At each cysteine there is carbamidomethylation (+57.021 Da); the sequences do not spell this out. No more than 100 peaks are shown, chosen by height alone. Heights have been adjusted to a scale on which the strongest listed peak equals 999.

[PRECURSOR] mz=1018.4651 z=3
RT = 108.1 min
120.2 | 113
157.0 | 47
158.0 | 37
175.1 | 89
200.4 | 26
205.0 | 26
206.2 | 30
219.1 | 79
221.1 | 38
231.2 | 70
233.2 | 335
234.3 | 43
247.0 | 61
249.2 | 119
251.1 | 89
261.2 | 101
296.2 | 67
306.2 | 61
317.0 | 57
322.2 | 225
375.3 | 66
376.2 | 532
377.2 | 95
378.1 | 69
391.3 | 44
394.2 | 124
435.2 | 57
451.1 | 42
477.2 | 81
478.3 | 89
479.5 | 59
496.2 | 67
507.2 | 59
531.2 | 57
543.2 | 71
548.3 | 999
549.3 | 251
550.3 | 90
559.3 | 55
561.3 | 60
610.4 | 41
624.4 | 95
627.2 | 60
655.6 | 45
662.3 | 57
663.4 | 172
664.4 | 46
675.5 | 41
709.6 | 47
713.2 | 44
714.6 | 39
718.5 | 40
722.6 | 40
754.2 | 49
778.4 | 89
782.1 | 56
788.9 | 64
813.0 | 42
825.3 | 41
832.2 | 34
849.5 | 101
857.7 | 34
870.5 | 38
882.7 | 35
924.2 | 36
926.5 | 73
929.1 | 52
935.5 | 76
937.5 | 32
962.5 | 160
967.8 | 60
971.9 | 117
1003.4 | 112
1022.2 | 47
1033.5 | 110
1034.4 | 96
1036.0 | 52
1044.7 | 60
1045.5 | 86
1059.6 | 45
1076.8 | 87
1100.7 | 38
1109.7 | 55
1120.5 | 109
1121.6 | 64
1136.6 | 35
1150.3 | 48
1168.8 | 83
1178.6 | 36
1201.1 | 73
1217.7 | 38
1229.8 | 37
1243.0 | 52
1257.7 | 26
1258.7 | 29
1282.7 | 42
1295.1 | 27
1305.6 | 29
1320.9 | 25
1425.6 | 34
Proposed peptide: FLDMFTFFASSALGM[Oxidation]NHSALADDPEFR (0.99)
Precursor error: -0.0 ppm
Cleavages seen: 13 of 26
Observed mass: 3052.373 Da
Labelled peaks: 175.1 y1+, 322.2 y2+, 548.3 y4+, 663.4 y5+, 778.4 y6+, 849.5 y7+, 962.5 y8+, 1033.5 y9+, 1257.7 y11+, 1003.4 y19++, 1076.8 y20++, 261.2 b2+, 376.2 b3+, 531.2 y4-NH3+, 233.2 a2+, 1120.5 y10+ or b9+, 377.2 b3+ iso1, 549.3 y4+ iso1, 664.4 y5+ iso1

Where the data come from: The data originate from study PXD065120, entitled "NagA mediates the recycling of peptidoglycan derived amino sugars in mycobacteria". The sample was obtained from Mycolicibacterium smegmatis. Sample conditions: material: whole cells; medium: Middlebrook 7H9; time: mid-exponential phase (OD600 0.8); genotype: wild type. Peptides were produced with trypsin as the protease. Note that the instrument was Orbitrap Fusion. MS2 resolution: low (0.5 m/z tolerance).